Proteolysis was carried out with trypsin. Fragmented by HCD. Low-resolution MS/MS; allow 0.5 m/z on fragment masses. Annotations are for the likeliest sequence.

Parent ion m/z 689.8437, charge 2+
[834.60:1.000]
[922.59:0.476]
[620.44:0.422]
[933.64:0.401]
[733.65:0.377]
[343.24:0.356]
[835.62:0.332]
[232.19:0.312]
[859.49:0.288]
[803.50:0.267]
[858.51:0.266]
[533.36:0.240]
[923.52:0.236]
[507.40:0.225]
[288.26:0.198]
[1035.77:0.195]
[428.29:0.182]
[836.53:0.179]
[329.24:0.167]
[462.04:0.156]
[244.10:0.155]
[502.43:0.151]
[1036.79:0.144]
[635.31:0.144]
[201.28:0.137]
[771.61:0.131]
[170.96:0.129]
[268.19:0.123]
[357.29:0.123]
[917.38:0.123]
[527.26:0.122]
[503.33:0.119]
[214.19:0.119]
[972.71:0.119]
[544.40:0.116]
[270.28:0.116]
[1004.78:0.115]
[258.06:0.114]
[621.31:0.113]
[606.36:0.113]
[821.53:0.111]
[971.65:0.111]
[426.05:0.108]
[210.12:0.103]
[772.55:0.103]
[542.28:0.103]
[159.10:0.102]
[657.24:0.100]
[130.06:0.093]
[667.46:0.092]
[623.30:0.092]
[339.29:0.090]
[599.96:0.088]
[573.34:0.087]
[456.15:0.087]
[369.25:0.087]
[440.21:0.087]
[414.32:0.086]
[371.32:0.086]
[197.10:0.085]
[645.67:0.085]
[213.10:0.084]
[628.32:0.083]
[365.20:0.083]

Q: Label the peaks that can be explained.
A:
232.19  y(2) +GR
533.36  y(5) +SVD
620.44  y(6) +S
733.65  y(7) +L
834.60  y(8) +T
933.64  y(9) +V
1004.78  y(10) +A
159.10  b(2) +GT
329.24  y(3)-H2O
357.29  b(4)-H2O
428.29  b(5)-H2O
628.32  b(7)-H2O
621.31  y(6) M+1
835.62  y(8) M+1

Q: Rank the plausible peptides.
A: GTSEAVTLSSVDGR
Chance of being right: 99%
Also possible: none

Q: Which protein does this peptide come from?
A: Uncharacterized protein (DR_0540, Q9RWX5), residues 416 to 429.